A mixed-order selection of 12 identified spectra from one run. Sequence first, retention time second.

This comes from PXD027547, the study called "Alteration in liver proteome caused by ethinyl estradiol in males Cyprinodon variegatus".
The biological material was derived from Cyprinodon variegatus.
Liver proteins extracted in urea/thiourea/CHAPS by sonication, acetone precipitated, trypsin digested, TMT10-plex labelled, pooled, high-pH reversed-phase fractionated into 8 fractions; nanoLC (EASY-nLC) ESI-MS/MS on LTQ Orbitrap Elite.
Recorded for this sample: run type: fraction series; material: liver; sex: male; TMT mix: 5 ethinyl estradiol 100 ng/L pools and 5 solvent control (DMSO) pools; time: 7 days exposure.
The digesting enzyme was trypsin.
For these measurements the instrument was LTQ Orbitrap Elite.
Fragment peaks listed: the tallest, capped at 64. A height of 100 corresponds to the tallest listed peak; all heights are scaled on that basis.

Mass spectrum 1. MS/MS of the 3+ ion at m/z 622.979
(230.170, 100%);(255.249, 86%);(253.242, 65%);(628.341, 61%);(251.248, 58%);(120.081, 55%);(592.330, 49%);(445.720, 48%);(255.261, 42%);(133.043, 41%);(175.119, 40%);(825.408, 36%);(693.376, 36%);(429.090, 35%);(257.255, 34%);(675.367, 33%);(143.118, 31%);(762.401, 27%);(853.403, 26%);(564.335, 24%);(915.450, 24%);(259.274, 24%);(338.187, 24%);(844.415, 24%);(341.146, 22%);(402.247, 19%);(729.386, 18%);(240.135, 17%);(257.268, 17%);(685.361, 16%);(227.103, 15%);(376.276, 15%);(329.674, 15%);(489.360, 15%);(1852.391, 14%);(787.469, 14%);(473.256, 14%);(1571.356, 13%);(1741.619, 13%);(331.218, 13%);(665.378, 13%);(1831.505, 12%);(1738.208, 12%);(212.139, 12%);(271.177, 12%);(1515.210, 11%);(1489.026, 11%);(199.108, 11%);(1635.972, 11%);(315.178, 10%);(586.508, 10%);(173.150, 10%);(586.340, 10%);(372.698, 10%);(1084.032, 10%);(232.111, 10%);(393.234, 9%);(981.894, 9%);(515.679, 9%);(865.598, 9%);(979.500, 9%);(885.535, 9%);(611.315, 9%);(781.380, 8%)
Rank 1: (+229.16)-TNFTC(+57.02)VADTPENLR [0.99]
Fragment assignments:
m/z 120.081: imm F
m/z 133.043: imm C(cam)
m/z 175.119: y_1
m/z 230.170: whole tag
m/z 271.177: y_2-NH3
m/z 331.218: b_1
m/z 341.146: internal PEN
m/z 402.247: y_3
m/z 564.335: a_3
m/z 592.330: b_3
m/z 611.315: y_5-NH3
m/z 628.341: y_5
m/z 665.378: a_4
m/z 675.367: b_4-H2O
m/z 693.376: b_4
m/z 729.386: y_6
m/z 825.408: a_5
m/z 844.415: y_7
m/z 853.403: b_5
m/z 915.450: y_8
tR = 105.1 min

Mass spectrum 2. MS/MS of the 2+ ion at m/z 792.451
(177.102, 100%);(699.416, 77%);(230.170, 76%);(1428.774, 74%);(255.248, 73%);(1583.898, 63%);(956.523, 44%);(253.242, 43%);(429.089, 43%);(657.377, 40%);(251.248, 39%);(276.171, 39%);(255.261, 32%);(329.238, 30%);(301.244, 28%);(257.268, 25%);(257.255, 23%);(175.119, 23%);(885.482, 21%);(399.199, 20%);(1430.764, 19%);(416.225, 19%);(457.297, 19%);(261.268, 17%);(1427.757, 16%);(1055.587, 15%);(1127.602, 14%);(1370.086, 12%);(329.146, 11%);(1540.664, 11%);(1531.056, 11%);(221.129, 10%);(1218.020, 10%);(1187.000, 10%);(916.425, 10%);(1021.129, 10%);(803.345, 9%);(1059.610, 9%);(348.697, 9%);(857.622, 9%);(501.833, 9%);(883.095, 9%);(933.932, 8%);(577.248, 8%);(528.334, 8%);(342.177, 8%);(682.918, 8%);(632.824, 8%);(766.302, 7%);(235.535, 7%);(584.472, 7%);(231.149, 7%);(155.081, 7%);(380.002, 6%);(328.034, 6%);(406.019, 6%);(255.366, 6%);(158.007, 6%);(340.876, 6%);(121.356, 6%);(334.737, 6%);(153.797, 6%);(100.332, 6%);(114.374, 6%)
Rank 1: (+229.16)-VQAEIDAVIGPSR [0.99]
Fragment assignments:
m/z 175.119: y_1
m/z 230.170: whole tag
m/z 301.244: a_1
m/z 329.146: internal QAE
m/z 329.238: b_1
m/z 342.177: y_3-NH3
m/z 399.199: y_4-NH3
m/z 416.225: y_4
m/z 457.297: b_2
m/z 528.334: b_3
m/z 657.377: b_4
m/z 699.416: y_7
m/z 885.482: b_6
m/z 956.523: b_7
m/z 1055.587: b_8
m/z 1127.602: y_11
m/z 1583.898: prec
tR = 129.6 min

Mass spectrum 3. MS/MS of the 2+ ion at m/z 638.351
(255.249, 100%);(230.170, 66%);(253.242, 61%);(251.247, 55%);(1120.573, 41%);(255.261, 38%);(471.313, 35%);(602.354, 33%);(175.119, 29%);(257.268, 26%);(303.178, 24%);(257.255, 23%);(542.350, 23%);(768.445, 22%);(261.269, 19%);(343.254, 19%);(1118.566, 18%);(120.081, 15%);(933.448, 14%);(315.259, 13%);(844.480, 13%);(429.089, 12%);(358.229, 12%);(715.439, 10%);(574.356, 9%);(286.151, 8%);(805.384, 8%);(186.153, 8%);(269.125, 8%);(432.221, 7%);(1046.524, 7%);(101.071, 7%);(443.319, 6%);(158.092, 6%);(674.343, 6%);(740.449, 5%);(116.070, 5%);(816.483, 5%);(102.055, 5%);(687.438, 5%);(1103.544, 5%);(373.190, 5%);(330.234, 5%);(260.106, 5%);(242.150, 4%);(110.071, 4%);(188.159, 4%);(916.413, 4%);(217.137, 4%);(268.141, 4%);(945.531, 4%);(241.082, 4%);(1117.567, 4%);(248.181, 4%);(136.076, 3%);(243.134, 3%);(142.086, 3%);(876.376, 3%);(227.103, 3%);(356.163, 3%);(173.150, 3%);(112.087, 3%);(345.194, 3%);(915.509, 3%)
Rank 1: (+229.16)-LQMIEEQR [0.99]
Fragment assignments:
m/z 101.071: imm Q
m/z 102.055: imm E
m/z 112.087: imm R-NH3
m/z 158.092: y_1-NH3
m/z 175.119: y_1
m/z 230.170: whole tag
m/z 286.151: y_2-NH3
m/z 303.178: y_2
m/z 315.259: a_1
m/z 343.254: b_1
m/z 373.190: internal QMI
m/z 432.221: y_3
m/z 443.319: a_2
m/z 471.313: b_2
m/z 574.356: a_3
m/z 602.354: b_3
m/z 674.343: y_5
m/z 687.438: a_4
m/z 715.439: b_4
m/z 805.384: y_6
m/z 816.483: a_5
m/z 844.480: b_5
m/z 916.413: y_7-NH3
m/z 933.448: y_7
tR = 95.3 min

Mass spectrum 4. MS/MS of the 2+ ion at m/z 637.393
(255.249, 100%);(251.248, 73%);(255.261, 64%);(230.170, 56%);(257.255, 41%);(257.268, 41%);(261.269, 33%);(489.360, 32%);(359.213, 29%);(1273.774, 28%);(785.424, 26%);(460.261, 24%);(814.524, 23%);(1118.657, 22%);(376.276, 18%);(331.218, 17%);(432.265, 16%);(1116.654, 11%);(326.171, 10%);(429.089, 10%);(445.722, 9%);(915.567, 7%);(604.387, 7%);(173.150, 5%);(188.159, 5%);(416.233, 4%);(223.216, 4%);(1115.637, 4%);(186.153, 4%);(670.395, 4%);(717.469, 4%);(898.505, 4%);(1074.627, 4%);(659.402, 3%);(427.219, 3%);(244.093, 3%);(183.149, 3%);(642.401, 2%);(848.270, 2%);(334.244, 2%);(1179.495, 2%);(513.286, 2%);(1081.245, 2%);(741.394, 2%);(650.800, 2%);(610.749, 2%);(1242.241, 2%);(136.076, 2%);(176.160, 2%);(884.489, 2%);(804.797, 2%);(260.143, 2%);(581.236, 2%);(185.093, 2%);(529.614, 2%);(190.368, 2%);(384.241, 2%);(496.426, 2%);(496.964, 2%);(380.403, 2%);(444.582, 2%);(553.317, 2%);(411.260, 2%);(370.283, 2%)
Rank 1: (+229.16)-ETPLDLK(+229.16) [0.99]
Fragment assignments:
m/z 230.170: whole tag
m/z 326.171: internal PLD
m/z 331.218: a_1
m/z 359.213: b_1
m/z 376.276: y_1
m/z 427.219: internal TPLD
m/z 432.265: a_2
m/z 460.261: b_2
m/z 489.360: y_2
m/z 604.387: y_3
m/z 642.401: a_4
m/z 670.395: b_4
m/z 717.469: y_4
m/z 785.424: b_5
m/z 814.524: y_5
m/z 898.505: b_6
m/z 915.567: y_6
m/z 1273.774: prec
tR = 103.2 min

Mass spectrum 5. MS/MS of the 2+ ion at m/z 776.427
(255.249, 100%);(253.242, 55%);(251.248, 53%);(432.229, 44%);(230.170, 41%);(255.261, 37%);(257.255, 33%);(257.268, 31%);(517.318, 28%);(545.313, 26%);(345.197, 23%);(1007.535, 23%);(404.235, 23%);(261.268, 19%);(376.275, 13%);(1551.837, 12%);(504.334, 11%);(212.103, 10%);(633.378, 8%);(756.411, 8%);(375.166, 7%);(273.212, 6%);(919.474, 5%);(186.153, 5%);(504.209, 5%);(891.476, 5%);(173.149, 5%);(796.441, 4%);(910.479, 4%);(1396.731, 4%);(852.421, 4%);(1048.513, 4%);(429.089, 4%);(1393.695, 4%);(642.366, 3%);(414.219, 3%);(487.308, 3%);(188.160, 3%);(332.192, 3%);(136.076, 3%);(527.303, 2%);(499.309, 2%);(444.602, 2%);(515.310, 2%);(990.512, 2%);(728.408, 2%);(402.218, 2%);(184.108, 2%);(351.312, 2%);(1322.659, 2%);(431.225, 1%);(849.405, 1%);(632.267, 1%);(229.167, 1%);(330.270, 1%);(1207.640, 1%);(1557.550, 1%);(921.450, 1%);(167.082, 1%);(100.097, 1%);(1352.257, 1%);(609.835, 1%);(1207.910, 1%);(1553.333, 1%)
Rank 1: (+229.16)-DSLPNYEQK(+229.16) [0.99]
Fragment assignments:
m/z 136.076: imm Y
m/z 230.170: whole tag
m/z 345.197: b_1
m/z 375.166: internal PNY
m/z 376.275: y_1
m/z 404.235: a_2
m/z 414.219: b_2-H2O
m/z 432.229: b_2
m/z 487.308: y_2-NH3
m/z 504.209: internal PNYE
m/z 504.334: y_2
m/z 517.318: a_3
m/z 527.303: b_3-H2O
m/z 545.313: b_3
m/z 632.267: internal PNYEQ
m/z 633.378: y_3
m/z 642.366: b_4
m/z 756.411: b_5
m/z 796.441: y_4
m/z 891.476: a_6
m/z 910.479: y_5
m/z 919.474: b_6
m/z 990.512: y_6-NH3
m/z 1007.535: y_6
m/z 1048.513: b_7
m/z 1551.837: prec
tR = 87.4 min

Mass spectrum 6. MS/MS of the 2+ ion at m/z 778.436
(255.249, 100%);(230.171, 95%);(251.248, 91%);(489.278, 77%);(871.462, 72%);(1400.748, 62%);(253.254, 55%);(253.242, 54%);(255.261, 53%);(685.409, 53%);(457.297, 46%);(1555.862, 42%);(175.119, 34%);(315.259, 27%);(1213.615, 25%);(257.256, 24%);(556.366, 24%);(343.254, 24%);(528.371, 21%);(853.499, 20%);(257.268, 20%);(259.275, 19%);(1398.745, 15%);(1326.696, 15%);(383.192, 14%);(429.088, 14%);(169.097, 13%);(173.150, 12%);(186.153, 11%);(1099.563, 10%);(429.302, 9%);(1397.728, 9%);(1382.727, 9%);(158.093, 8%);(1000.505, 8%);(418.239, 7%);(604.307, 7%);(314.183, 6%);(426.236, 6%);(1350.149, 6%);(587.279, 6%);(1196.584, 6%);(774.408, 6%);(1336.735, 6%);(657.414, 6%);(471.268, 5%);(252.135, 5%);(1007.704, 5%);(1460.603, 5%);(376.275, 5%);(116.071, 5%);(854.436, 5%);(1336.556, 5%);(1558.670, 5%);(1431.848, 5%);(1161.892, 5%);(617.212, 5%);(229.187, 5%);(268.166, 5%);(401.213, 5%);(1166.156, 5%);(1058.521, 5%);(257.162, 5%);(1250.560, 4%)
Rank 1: (+229.16)-LNVEPAVDASGVR [0.99]
Fragment assignments:
m/z 158.093: y_1-NH3
m/z 175.119: y_1
m/z 230.171: whole tag
m/z 257.162: y_2-NH3
m/z 268.166: internal PAV
m/z 314.183: y_3-NH3
m/z 315.259: a_1
m/z 343.254: b_1
m/z 383.192: internal PAVD
m/z 401.213: y_4-NH3
m/z 418.239: y_4
m/z 429.302: a_2
m/z 457.297: b_2
m/z 471.268: y_5-H2O
m/z 489.278: y_5
m/z 528.371: a_3
m/z 556.366: b_3
m/z 587.279: y_6-NH3
m/z 604.307: y_6
m/z 657.414: a_4
m/z 685.409: b_4
m/z 774.408: y_8
m/z 853.499: b_6
m/z 854.436: y_9-NH3
m/z 871.462: y_9
m/z 1000.505: y_10
m/z 1196.584: y_12-NH3
m/z 1213.615: y_12
m/z 1555.862: prec
tR = 102.6 min

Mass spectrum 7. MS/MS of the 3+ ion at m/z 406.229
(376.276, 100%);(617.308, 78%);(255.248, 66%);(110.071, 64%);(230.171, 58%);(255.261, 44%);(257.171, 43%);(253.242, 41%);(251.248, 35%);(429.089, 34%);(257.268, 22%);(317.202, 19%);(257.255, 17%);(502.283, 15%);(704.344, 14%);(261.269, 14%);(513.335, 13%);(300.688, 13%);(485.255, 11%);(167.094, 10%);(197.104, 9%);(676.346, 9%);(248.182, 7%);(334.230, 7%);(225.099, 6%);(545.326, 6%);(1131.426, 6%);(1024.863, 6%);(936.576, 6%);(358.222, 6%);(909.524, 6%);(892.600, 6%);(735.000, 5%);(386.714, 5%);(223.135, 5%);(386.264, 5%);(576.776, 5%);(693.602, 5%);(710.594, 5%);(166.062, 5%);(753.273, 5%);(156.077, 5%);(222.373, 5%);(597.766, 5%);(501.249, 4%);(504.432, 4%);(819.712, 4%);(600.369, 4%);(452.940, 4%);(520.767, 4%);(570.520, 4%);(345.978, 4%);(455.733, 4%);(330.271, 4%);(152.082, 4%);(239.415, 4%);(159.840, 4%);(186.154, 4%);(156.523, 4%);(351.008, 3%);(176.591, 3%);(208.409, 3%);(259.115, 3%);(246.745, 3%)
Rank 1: (+229.16)-SQGDSHK(+229.16) [0.99]
Fragment assignments:
m/z 110.071: imm H
m/z 197.104: internal SH-CO
m/z 225.099: internal SH
m/z 230.171: whole tag
m/z 257.171: y_2^2
m/z 300.688: y_3^2
m/z 317.202: b_1
m/z 376.276: y_1
m/z 386.714: y_5^2
m/z 485.255: b_3-NH3
m/z 502.283: b_3
m/z 513.335: y_2
m/z 600.369: y_3
m/z 617.308: b_4
m/z 676.346: a_5
m/z 704.344: b_5
tR = 28.8 min

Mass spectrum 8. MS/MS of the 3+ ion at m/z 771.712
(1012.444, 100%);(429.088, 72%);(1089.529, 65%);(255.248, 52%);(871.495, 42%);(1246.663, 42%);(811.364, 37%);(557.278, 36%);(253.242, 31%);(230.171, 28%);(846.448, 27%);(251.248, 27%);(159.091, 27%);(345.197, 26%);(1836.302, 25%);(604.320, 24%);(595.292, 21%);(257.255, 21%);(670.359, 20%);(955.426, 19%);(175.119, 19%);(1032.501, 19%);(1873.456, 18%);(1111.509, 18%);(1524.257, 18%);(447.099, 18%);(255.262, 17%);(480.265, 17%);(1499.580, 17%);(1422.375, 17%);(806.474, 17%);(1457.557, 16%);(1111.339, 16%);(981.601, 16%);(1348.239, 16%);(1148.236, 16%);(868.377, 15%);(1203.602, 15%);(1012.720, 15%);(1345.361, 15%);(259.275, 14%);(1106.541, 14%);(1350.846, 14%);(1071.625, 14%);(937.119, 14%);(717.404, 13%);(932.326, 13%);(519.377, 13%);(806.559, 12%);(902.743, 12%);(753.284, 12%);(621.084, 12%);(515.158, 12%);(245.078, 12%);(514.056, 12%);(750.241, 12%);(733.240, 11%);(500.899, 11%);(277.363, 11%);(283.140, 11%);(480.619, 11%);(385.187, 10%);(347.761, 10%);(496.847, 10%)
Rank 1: (+229.16)-SYDTDGSGVIGADELPNAFR [0.99]
Fragment assignments:
m/z 175.119: y_1
m/z 230.171: whole tag
m/z 283.140: internal PNA
m/z 480.265: b_2
m/z 595.292: b_3
m/z 604.320: y_5
m/z 717.404: y_6
m/z 811.364: b_5
m/z 846.448: y_7
m/z 868.377: b_6
m/z 955.426: b_7
m/z 1012.444: b_8
m/z 1032.501: y_9
m/z 1089.529: y_10
m/z 1111.509: b_9
tR = 140.3 min

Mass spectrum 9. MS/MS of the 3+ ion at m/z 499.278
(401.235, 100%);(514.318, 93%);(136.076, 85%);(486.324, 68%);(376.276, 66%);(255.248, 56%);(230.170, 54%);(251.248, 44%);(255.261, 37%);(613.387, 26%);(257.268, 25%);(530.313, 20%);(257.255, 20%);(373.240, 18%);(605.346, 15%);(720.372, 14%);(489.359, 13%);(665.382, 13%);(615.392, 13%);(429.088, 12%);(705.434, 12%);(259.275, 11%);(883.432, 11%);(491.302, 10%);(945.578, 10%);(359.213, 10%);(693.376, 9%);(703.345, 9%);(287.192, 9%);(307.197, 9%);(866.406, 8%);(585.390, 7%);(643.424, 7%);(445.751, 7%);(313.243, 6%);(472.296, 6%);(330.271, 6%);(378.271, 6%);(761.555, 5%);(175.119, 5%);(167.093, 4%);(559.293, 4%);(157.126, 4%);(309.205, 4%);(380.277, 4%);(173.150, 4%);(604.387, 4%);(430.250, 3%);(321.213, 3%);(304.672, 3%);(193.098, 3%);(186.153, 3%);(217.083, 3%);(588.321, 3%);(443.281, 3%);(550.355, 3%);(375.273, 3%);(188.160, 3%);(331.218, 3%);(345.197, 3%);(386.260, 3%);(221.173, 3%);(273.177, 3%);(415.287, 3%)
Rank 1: (+229.16)-GNIVYDNDK(+229.16) [0.99]
Fragment assignments:
m/z 136.076: imm Y
m/z 230.170: whole tag
m/z 287.192: b_1
m/z 373.240: a_2
m/z 376.276: y_1
m/z 401.235: b_2
m/z 486.324: a_3
m/z 491.302: y_2
m/z 514.318: b_3
m/z 585.390: a_4
m/z 588.321: y_3-NH3
m/z 605.346: y_3
m/z 613.387: b_4
m/z 703.345: y_4-NH3
m/z 720.372: y_4
m/z 866.406: y_5-NH3
m/z 883.432: y_5
tR = 80.3 min

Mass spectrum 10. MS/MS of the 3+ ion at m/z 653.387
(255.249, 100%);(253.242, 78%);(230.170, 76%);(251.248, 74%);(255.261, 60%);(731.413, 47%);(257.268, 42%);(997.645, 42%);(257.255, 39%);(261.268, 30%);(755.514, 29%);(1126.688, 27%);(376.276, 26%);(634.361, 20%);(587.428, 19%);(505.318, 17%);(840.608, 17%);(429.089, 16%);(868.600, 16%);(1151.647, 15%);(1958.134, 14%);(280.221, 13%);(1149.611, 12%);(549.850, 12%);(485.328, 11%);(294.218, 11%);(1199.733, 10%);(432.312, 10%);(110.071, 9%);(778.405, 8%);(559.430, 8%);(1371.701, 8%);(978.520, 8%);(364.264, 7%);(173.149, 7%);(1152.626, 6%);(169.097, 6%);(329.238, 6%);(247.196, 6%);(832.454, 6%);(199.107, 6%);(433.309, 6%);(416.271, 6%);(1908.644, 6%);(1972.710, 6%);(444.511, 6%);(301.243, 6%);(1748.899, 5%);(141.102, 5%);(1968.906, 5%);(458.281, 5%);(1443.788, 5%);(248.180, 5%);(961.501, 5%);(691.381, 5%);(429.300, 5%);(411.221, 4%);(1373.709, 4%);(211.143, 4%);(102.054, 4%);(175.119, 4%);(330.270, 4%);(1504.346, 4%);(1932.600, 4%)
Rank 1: (+229.16)-K(+229.16)PALEETPEEK(+229.16) [0.99]
Fragment assignments:
m/z 102.054: imm E
m/z 230.170: whole tag
m/z 294.218: b_1^2
m/z 376.276: y_1
m/z 411.221: internal PALE
m/z 505.318: y_2
m/z 559.430: a_1
m/z 587.428: b_1
m/z 634.361: y_3
m/z 731.413: y_4
m/z 755.514: b_3
m/z 832.454: y_5
m/z 840.608: a_4
m/z 868.600: b_4
m/z 961.501: y_6
m/z 997.645: b_5
m/z 1126.688: b_6
m/z 1958.134: prec
tR = 77.3 min

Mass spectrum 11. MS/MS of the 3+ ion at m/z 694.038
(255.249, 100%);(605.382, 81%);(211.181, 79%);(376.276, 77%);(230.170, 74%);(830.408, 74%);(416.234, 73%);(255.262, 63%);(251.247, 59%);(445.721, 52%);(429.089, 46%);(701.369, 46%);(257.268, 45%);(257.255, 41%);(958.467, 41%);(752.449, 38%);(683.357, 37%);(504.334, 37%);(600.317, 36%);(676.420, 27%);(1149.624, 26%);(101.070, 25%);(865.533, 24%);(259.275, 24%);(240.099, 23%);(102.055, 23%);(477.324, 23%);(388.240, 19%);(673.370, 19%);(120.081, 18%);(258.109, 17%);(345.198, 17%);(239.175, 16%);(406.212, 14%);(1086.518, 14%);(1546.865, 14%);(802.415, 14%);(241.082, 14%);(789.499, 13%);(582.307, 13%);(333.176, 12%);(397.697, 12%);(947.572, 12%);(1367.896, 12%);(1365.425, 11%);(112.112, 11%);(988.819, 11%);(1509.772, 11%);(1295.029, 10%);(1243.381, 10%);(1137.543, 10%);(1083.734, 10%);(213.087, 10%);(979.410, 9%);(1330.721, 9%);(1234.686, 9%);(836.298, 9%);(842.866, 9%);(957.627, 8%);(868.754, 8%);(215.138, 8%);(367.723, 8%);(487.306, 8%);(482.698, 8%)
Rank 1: (+229.16)-DAPSTEQQELFTQK(+229.16) [0.99]
Fragment assignments:
m/z 101.070: imm Q
m/z 102.055: imm E
m/z 120.081: imm F
m/z 230.170: whole tag
m/z 345.198: b_1
m/z 367.723: y_4-H2O^2
m/z 376.276: y_1
m/z 388.240: a_2
m/z 416.234: b_2
m/z 487.306: y_2-NH3
m/z 504.334: y_2
m/z 582.307: b_4-H2O
m/z 600.317: b_4
m/z 605.382: y_3
m/z 673.370: a_5
m/z 683.357: b_5-H2O
m/z 701.369: b_5
m/z 752.449: y_4
m/z 802.415: a_6
m/z 830.408: b_6
m/z 865.533: y_5
m/z 958.467: b_7
m/z 1086.518: b_8
tR = 103.3 min

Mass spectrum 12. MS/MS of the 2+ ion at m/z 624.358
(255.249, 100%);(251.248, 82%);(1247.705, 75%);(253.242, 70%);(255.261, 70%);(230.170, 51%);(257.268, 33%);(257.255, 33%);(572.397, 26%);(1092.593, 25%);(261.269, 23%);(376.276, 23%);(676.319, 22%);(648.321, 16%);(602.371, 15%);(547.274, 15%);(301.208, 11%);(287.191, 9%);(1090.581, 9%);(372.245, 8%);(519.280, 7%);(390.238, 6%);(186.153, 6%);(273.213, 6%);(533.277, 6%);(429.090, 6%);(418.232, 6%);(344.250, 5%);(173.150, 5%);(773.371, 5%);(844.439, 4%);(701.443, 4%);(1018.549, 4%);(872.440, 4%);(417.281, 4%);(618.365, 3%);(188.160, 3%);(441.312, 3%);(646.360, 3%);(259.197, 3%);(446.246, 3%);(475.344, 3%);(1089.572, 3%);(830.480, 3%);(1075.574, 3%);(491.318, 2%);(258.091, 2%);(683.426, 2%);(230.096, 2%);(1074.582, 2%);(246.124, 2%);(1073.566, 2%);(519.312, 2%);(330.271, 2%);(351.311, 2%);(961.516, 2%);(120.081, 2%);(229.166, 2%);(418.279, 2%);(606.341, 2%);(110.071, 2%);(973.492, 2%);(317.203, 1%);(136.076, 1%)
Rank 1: (+229.16)-GMEEPVK(+229.16) [0.99]
Fragment assignments:
m/z 230.170: whole tag
m/z 259.197: a_1
m/z 287.191: b_1
m/z 376.276: y_1
m/z 390.238: a_2
m/z 418.232: b_2
m/z 475.344: y_2
m/z 519.280: a_3
m/z 547.274: b_3
m/z 572.397: y_3
m/z 648.321: a_4
m/z 676.319: b_4
m/z 683.426: y_4-H2O
m/z 701.443: y_4
m/z 773.371: b_5
m/z 830.480: y_5
m/z 844.439: a_6
m/z 872.440: b_6
m/z 961.516: y_6
m/z 1247.705: prec
tR = 72.7 min